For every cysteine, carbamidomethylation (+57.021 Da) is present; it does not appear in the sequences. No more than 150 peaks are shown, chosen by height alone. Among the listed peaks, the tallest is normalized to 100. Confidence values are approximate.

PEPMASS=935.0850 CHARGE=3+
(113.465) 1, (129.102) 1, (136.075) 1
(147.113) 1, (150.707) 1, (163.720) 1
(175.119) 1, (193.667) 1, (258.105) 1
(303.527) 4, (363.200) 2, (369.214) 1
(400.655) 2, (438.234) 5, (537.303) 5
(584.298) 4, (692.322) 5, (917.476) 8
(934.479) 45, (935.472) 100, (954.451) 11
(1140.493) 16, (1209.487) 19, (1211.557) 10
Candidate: KDDGYISEDEGLGNVAADYCAIDGAGK [low]
Measured neutral mass: 2802.233 Da
Explained peaks:
147.113	y1
954.451	y9
1140.493	y11
692.322	b6
1209.487	b11
129.102	y1-H2O
258.105	int. AAD
136.075	imm Y

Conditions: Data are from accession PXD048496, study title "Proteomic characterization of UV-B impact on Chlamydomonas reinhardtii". Organism of origin: Chlamydomonas reinhardtii. Experimental condition: material: cells, membrane-enriched pellet; treatment: control (UV-B blocked); time: 16 h; medium: High Salt Medium. Proteolytic enzyme: trypsin. Measured on Q Exactive HF.